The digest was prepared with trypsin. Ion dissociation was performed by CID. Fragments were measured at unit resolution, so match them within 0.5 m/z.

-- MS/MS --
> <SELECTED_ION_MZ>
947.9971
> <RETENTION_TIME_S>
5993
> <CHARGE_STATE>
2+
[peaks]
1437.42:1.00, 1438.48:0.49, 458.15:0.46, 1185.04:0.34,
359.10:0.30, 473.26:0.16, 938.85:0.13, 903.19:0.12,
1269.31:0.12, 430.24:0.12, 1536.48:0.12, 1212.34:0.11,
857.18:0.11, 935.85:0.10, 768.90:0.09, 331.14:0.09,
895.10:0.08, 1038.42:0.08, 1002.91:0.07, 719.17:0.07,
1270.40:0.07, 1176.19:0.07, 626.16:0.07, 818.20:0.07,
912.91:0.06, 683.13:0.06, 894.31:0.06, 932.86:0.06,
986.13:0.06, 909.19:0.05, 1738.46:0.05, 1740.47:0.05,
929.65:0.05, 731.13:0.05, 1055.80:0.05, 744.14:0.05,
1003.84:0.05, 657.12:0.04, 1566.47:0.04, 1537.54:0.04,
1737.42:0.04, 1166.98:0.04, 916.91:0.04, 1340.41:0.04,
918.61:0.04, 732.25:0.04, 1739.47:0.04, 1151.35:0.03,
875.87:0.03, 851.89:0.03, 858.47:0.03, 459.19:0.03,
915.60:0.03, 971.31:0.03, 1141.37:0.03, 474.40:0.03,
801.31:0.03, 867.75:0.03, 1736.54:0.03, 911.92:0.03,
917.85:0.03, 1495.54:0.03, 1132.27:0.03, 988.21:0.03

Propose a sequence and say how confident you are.
#1 [TMT6plex]-EVPAGPEELSWAAGPR | 0.99

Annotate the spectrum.
a1 331.14
b1 359.10
a2 430.24
b2 458.15
b2 13C 459.19
b4 626.16
y6 657.12
b5 683.13
y14++ 719.17
y7 744.14
y15++ 768.90
y8 857.18
b7 909.19
precursor-H2O++ 938.85
y9 986.13
b8 1038.42
b9 1151.35
y11 1212.34
y12 1269.31
y12 13C 1270.40
y13 1340.41
y14 1437.42
y14 13C 1438.48
b12 1495.54
y15 1536.48
y15 13C 1537.54
b13 1566.47

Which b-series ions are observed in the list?
b1, b2, b4, b5, b7, b8, b9, b12 and b13.

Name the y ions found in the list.
y6, y7, y8, y9, y11, y12, y13, y14 and y15.

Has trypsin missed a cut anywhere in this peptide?
Zero missed sites.

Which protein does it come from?
ATP-binding cassette sub-family B member 6 (Abcb6, Q9DC29), residues 54 to 69.